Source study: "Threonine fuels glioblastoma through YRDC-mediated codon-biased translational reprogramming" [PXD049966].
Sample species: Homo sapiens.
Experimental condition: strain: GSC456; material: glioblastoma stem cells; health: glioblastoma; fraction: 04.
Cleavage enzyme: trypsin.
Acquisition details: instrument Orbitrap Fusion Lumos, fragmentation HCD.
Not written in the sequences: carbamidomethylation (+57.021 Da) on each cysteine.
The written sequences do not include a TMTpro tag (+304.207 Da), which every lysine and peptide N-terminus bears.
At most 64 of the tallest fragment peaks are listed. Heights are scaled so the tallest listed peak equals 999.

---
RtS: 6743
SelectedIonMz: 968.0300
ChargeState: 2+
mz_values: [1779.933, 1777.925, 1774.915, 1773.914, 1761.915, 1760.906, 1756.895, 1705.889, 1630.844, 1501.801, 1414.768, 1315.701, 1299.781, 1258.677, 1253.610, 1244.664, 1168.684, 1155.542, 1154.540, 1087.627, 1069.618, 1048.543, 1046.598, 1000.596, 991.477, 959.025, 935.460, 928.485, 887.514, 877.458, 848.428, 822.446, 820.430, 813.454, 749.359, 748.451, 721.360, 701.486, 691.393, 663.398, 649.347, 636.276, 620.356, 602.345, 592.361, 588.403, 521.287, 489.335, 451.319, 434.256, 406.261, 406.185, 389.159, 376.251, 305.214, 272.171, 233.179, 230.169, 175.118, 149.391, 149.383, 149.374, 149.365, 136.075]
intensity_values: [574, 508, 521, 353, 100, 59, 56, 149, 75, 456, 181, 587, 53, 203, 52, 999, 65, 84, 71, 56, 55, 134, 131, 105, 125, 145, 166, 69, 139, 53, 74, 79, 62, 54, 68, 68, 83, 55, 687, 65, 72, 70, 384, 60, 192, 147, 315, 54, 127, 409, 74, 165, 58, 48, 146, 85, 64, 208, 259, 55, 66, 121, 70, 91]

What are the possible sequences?
ESVAPVLSVLTECAR
Match confidence: 99%

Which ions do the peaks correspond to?
y(1) +R (175.118); y(3) +CA (406.185); y(5) +TE (636.276); y(6) +L (749.359); y(7) +V (848.428); y(8) +S (935.460); y(9) +L (1048.543); y(11) +PV (1244.664); y(12) +A (1315.701); y(13) +V (1414.768); y(14) +S (1501.801); b(1) +E (434.256); b(2) +S (521.287); b(3) +V (620.356); b(4) +A (691.393); b(6) +PV (887.514); b(7) +L (1000.596); b(8) +S (1087.627); b(10) +VL (1299.781); y(3)-NH3 (389.159); y(12)-H2O^2 (649.347); b(3)-H2O (602.345); b(8)-H2O (1069.618); b(9)-H2O (1168.684); a(1) (406.261); a(3) (592.361); a(4) (663.398); precursor-H2O^2 (959.025); cleaved tag (305.214)

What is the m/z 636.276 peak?
At m/z 636.276 the ion is y(5), which denotes the last 5 residues (TECAR), charge 1+.

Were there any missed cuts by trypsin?
No missed sites.

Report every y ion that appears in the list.
y1, y3, y5, y6, y7, y8, y9, y11, y12, y13 and y14.

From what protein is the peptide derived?
Chaperone Ric-8A (RIC8A, Q9NPQ8), residues 329 to 343.